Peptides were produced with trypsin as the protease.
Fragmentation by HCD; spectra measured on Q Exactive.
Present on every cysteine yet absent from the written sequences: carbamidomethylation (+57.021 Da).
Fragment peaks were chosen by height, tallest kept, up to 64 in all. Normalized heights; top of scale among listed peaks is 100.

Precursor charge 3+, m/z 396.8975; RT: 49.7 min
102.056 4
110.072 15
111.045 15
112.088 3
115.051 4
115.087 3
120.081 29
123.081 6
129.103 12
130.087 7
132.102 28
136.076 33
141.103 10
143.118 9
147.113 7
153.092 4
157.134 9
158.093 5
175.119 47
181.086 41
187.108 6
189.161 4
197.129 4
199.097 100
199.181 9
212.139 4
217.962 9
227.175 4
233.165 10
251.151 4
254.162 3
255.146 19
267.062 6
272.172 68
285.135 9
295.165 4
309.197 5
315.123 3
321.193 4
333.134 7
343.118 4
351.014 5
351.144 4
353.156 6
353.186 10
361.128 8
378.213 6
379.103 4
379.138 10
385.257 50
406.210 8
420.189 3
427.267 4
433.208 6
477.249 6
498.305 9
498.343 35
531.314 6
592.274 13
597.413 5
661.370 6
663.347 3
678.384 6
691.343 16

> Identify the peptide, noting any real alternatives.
{"K(gg)YADVIIPR": "99%"}

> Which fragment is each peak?
  112.09 Imm-R-NH3
  136.08 Imm-Y
  158.09 y1-NH3
  175.12 y1
  254.16 y2-H2O
  255.15 y2-NH3
  272.17 y2
  378.21 a2
  385.26 y3
  406.21 b2
  477.25 b3
  498.34 y4
  592.27 b4
  597.41 y5
  663.35 a5
  691.34 b5

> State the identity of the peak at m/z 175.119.
The ion y1 gives the peak at m/z 175.119; it corresponds to the last residue (R), charge 1+.

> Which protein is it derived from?
Uridine-cytidine kinase 1 (UCK1, Q9HA47), residues 204 to 212 (shared; other genes: 1).

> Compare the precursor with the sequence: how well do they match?
The deviation from the calculated m/z of 396.8960 is +3.7 ppm.